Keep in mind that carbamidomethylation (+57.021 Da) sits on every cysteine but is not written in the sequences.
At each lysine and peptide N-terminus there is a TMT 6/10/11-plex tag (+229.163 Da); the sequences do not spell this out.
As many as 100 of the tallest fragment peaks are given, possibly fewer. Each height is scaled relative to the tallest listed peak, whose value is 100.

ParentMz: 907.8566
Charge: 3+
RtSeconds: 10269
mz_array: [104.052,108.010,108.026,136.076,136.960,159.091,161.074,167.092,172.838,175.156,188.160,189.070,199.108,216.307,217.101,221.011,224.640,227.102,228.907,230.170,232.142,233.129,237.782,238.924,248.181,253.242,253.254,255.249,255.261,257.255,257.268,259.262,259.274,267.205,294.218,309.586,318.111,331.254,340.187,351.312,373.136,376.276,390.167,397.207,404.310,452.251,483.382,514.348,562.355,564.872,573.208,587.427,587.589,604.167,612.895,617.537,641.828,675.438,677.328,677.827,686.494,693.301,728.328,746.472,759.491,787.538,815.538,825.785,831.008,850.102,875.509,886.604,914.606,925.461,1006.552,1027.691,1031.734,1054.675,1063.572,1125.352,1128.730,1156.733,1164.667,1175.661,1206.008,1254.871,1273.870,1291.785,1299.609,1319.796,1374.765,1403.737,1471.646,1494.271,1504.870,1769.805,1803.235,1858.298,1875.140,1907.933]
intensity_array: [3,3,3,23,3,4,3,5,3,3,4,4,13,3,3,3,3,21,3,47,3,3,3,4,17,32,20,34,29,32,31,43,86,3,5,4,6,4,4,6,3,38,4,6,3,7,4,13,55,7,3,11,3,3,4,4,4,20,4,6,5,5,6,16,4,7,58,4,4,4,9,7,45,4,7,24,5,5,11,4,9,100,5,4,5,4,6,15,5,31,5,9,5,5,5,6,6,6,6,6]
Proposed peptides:
#1 KVEVLEYPELGMEAIWK	high, 99%
Modifications: only the fixed ones
Formula: C119[13C]12H208N23[15N]3O33S
Explained intensity: 48%
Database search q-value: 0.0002
Taxon: Mytilus galloprovincialis
Residues the ladder does not order: P8-L10, M12-E13
Assignments: y1 = 376.276, y2 = 562.355, y3 = 675.438, y4 = 746.472, y6 = 1006.552, y7 = 1063.572, b1 = 587.427, b1 2+ = 294.218, b2 = 686.494, b3 = 815.538, b4 = 914.606, b5 = 1027.691, b5 2+ = 514.348, b6 = 1156.733, b7 = 1319.796, a3 = 787.538, internal GM-CO = 161.074, internal GM = 189.070, internal PE-CO = 199.108, internal PE = 227.102, internal GME = 318.111, internal PEL = 340.187, internal EYP = 390.167, internal PELG = 397.207, imm M = 104.052, imm Y = 136.076, imm W = 159.091, whole tag = 230.170

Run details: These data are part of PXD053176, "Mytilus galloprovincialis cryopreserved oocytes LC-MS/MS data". Sample organism: Mytilus galloprovincialis. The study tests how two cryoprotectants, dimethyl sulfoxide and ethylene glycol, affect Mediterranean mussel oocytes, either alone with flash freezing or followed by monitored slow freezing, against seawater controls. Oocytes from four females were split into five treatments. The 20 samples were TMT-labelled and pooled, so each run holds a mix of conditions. Protein extraction, acetone precipitation, TCEP reduction, iodoacetamide alkylation, trypsin digestion, TMT10plex labelling, multiplexing and pre-fractionation into 8 fractions; LC-ESI-MS/MS on an LTQ Orbitrap Elite. Recorded for this sample: material: oocytes; multiplexed conditions: seawater control, DMSO 1.5 M, ethylene glycol 1.5 M, each cryoprotectant with flash freezing or monitored slow freezing; fraction: 6. Digestion: trypsin. MS/MS acquired on LTQ Orbitrap Elite.